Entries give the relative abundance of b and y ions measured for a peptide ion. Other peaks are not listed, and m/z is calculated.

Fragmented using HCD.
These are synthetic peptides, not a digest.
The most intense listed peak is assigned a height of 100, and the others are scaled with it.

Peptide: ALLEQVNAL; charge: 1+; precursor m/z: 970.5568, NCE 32
185.1284 74 b2
203.1390 8 y2
298.2125 100 b3
317.1819 10 y3
416.2504 8 y4
427.2551 81 b4
544.3090 10 y5
555.3137 79 b5
654.3821 53 b6
768.4250 16 b7
839.4622 40 b8

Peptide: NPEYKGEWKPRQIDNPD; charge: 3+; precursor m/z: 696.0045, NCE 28
212.1030 8 b2
231.0975 100 y2
341.1456 4 b3
345.1405 7 y3
504.2089 3 b4
566.7747 3 b9^2+
632.3038 3 b5
634.8228 4 y10^2+
727.8548 4 y12^2+
757.3810 3 b12^2+
791.9023 4 y13^2+
813.9230 4 b13^2+
818.3679 6 b7
871.4365 21 b14^2+
873.4339 10 y14^2+
928.4579 89 b15^2+
937.9552 7 y15^2+
954.4639 13 y8
1004.4472 3 b8

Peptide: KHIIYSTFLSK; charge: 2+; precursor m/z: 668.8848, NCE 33
147.1128 36 y1
234.1448 66 y2
266.1612 50 b2
347.2289 23 y3
379.2452 45 b3
492.3293 14 b4
494.2973 16 y4
595.3450 16 y5
595.8320 2 b10^2+
604.8373 100 y10^2+
655.3926 9 b5
682.3770 23 y6
742.4246 5 b6
843.4723 5 b7
845.4404 52 y7
958.5244 91 y8
990.5407 18 b8
1071.6085 89 y9
1103.6248 9 b9
1190.6569 5 b10
1208.6674 14 y10

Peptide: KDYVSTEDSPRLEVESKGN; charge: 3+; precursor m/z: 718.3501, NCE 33
133.0608 55 y1
190.0822 30 y2
244.1292 85 b2
318.1772 55 y3
405.2092 60 y4
407.1925 55 b3
506.2609 40 b4
534.2518 15 y5
593.2930 15 b5
608.3200 40 y11^2+
633.3203 10 y6
665.8335 15 y12^2+
730.3548 10 y13^2+
760.8650 45 b13^2+
780.8787 15 y14^2+
810.3992 30 b14^2+
824.3947 100 y15^2+
873.9288 35 y16^2+
874.9205 60 b15^2+
918.4365 35 b16^2+
938.4102 35 b8
955.4605 45 y17^2+
982.4840 10 b17^2+
1012.9740 15 y18^2+
1215.6328 25 y11

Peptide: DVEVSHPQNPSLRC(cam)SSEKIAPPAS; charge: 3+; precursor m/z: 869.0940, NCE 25
344.1452 10 b3
371.1925 100 y4
442.2296 10 y5
667.3046 10 b6
969.9887 40 y18^2+
1082.0342 10 y20^2+
1082.5262 20 b19^2+
1118.0448 70 b20^2+

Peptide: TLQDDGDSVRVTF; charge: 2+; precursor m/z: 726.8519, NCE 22
166.0863 7 y1
215.1390 40 b2
267.1339 26 y2
343.1976 19 b3
366.2024 6 y3
458.2245 9 b4
522.3035 27 y4
544.2543 6 b10^2+
573.2515 9 b5
593.7886 17 b11^2+
619.7860 100 y11^2+
621.3719 7 y5
644.3124 39 b12^2+
676.3281 8 y12^2+
708.4039 13 y6
745.2999 5 b7
823.4308 4 y7
832.3319 2 b8
880.4523 14 y8
931.4003 3 b9
995.4792 11 y9
1087.5015 5 b10
1110.5062 29 y10
1186.5698 9 b11
1238.5648 23 y11
1287.6176 1 b12

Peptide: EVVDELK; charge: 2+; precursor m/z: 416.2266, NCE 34
147.1128 41 y1
229.1183 7 b2
260.1969 60 y2
302.1711 5 y5^2+
389.2395 21 y3
504.2664 100 y4
603.3348 72 y5
702.4033 3 y6

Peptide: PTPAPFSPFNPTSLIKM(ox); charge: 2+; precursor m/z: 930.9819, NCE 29
199.1077 17 b2
294.1482 26 y2
296.1605 4 b3
367.1976 32 b4
407.2323 7 y3
464.2504 2 b5
520.3163 3 y4
582.3101 2 y10^2+
607.3484 4 y5
611.3188 3 b6
625.8261 4 y11^2+
698.3508 8 b7
747.8867 54 y13^2+
783.4053 9 y14^2+
805.4488 16 y7
831.9316 100 y15^2+
882.4554 13 y16^2+
919.4918 4 y8
1056.5149 8 b10
1163.6129 24 y10
1250.6449 11 y11
1341.6473 2 b13
1397.7134 4 y12
1454.7314 4 b14
1494.7661 40 y13
1565.8032 3 y14
1567.8156 7 b15
1662.8560 6 y15

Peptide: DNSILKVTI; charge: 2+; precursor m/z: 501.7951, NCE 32
132.1019 70 y1
230.0771 97 b2
233.1496 64 y2
317.1092 44 b3
332.2180 9 y3
430.1932 21 b4
436.2478 2 b8^2+
460.3130 50 y4
543.2773 17 b5
573.3970 100 y5
671.3723 6 b6
686.4811 20 y6
770.4407 31 b7
773.5131 25 y7
871.4883 27 b8

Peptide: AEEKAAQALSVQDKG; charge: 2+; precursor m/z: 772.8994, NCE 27
201.0870 39 b2
204.1343 48 y2
319.1612 43 y3
330.1296 24 b3
447.2198 46 y4
458.2245 22 b4
500.2589 5 b10^2+
529.2617 56 b5
546.2882 25 y5
600.2988 44 b6
608.3383 58 y12^2+
633.3203 74 y6
672.8595 100 y13^2+
728.3574 34 b7
735.3834 11 b14^2+
737.3808 15 y14^2+
746.4043 38 y7
799.3945 26 b8
817.4414 54 y8
912.4785 48 b9
945.5000 38 y9
999.5106 20 b10
1016.5371 82 y10
1087.5742 90 y11
1098.5790 22 b11
1215.6692 11 y12
1226.6376 19 b12
1341.6644 27 b13
1344.7118 7 y13

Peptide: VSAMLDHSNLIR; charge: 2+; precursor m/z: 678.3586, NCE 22
175.1190 33 y1
187.1077 7 b2
258.1448 20 b3
288.2030 7 y2
389.1853 20 b4
401.2871 4 y3
484.2696 20 y8^2+
502.2694 15 b5
515.3300 11 y4
549.7899 51 y9^2+
585.3084 100 y10^2+
602.3621 40 y5
617.2963 16 b6
628.8244 96 y11^2+
739.4210 60 y6
754.3552 22 b7
841.3873 5 b8
854.4479 82 y7
955.4302 5 b9
967.5320 56 y8
1068.5143 15 b10
1098.5724 15 y9
1169.6095 11 y10
1181.5983 27 b11

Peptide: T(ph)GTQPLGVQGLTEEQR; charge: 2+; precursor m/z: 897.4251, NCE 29
175.1190 7 y1
303.1775 14 y2
432.2201 8 y3
561.2627 7 y4
662.3104 20 y5
663.8542 48 y12^2+
727.8835 18 y13^2+
775.3945 8 y6
832.4159 43 y7
960.4745 52 y8
1059.5430 22 y9
1116.5643 58 y10
1229.6484 10 y11
1326.7012 100 y12
1454.7598 5 y13

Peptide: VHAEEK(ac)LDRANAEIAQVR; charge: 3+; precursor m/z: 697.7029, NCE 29
175.1190 3 y1
237.1346 41 b2
308.1717 9 b3
437.2143 2 b4
473.2831 2 y4
564.3176 8 y10^2+
566.2569 1 b5
586.3671 3 y5
621.8311 2 y11^2+
653.3309 2 b11^2+
678.3731 3 y12^2+
688.8495 2 b12^2+
715.4097 2 y6
736.3624 2 b6
753.3708 2 b13^2+
763.4259 6 y13^2+
786.4468 1 y7
809.9128 1 b14^2+
827.9472 10 y14^2+
892.4685 25 y15^2+
900.4897 1 y8
927.9871 100 y16^2+
971.5269 1 y9
996.5165 2 y17^2+

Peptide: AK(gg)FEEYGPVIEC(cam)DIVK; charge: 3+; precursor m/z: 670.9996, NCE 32
147.1128 10 y1
246.1812 8 y2
314.1823 8 b2
359.2653 6 y3
438.7284 3 y7^2+
461.2507 5 b3
470.2140 3 b7^2+
474.2922 5 y4
518.7404 3 b8^2+
536.7890 26 y9^2+
565.2997 2 y10^2+
590.2933 6 b4
634.3229 28 y5
719.3359 19 b5
763.3655 64 y6
876.4495 100 y7
882.3992 10 b6
883.4087 3 b14^2+
939.4207 46 b7
975.5179 30 y8
1072.5707 18 y9
1129.5922 9 y10
1135.5419 13 b9
1248.6259 1 b10
1292.6555 2 y11